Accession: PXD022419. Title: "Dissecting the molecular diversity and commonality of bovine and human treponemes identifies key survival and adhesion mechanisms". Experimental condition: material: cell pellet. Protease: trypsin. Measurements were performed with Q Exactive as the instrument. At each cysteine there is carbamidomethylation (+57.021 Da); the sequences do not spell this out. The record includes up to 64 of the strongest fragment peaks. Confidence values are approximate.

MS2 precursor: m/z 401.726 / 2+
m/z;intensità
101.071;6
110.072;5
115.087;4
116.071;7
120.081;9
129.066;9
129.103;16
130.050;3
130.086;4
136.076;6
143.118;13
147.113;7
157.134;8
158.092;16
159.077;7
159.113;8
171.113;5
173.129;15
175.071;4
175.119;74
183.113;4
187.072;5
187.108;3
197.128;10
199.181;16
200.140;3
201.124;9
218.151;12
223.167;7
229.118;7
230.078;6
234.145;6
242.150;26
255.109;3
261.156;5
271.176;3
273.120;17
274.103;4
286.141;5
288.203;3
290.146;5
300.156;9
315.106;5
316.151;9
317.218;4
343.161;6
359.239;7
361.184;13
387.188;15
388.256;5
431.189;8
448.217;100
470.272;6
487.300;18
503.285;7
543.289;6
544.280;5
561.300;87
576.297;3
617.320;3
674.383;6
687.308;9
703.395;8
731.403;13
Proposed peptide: AGLLSADR (prob. 99%)
PTMs: none | Formula: C33H59N11O12 | Calculated monoisotopic mass: 801.4345 Da | Share of listed intensity explained: 63% | Source protein: Glycogen synthase (glgA, A0AA87TE03)
Peak labels:
m/z 175.12: y1
m/z 290.15: y2
m/z 361.18: y3
m/z 448.22: y4
m/z 561.30: y5
m/z 674.38: y6
m/z 731.40: y7
m/z 129.07: b2
m/z 242.15: b3
m/z 158.09: y1-NH3
m/z 273.12: y2-NH3
m/z 431.19: y4-NH3
m/z 543.29: y5-H2O
m/z 101.07: a2
m/z 143.12: internal GL-CO
m/z 159.08: internal SA
m/z 171.11: internal GL
m/z 173.13: internal LS-CO
m/z 183.11: internal LS-H2O
m/z 187.07: internal AD
m/z 201.12: internal LS
m/z 274.10: internal SAD
m/z 387.19: internal LSAD
Likely interfering peptide: VSIDAVAK (2+), giving y1 147.11, b2 187.11, y2 218.15, y3 317.22, y4 388.26, y5 503.29, y7 703.40